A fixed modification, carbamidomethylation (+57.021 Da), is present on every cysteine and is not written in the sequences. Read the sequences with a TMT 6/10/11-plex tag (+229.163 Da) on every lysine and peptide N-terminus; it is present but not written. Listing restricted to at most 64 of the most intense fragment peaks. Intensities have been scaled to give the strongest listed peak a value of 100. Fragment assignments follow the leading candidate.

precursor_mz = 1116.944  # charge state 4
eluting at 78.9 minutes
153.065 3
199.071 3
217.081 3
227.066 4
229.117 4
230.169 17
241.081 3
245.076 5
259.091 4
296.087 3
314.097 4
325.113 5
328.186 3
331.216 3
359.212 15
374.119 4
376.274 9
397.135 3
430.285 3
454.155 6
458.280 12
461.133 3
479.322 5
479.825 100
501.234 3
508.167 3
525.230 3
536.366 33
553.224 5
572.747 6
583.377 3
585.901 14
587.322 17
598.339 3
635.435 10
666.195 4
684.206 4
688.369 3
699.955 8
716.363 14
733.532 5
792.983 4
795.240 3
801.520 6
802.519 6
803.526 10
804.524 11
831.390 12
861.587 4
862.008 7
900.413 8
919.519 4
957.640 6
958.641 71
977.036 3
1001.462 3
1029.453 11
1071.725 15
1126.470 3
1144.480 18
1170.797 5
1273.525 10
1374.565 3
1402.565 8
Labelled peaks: y1 376.274, y2 733.532, y3 861.587, y4 958.641, y4 2+ 479.825, y5 1071.725, y5 2+ 536.366, y6 1170.797, y6 2+ 585.901, y7 2+ 635.435, y8 2+ 699.955, y10 2+ 792.983, b1 359.212, b2 458.280, b3 587.322, b4 716.363, b5 831.390, b6-H3PO4 900.413, b7-H3PO4 1029.453, b8-H3PO4 1144.480, b9-H3PO4 1273.525, b10-H3PO4 1402.565, a1 331.216, a2 430.285, a4 688.369, int. ED-CO 217.081, int. ED-H2O 227.066, int. VE 229.117, int. EE-H2O 241.081, int. ED 245.076, int. EE 259.091, int. EVV 328.186, int. EED 374.119, int. PQK 583.377, whole tag 230.169
Best hit: EVEEDS(+79.97)EDEEM(+15.99)S(+79.97)EDEEDDS(+79.97)S(+79.97)GEEVVIPQKK (confidence 98%)
Mods: phosphorylation on S6, oxidation on M11, phosphorylation on S12, phosphorylation on S19 and phosphorylation on S20; Chemical formula: C161[13C]12H277N36[15N]3O87P4S; Intensity explained: 78%; Bonds covered: 14 of 29; Neutral mass: 4463.747 Da

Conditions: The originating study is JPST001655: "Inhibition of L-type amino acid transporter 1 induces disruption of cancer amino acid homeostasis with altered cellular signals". Organism: Homo sapiens. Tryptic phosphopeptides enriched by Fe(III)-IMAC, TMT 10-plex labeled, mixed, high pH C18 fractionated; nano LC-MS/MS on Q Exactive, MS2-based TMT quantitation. Experimental condition: material: biliary tract cancer cells; strain: KKU-100; time: 15 min; extract: Fe(III)-IMAC phosphopeptide enrichment. Protease used: trypsin. Acquisition was done on Q Exactive.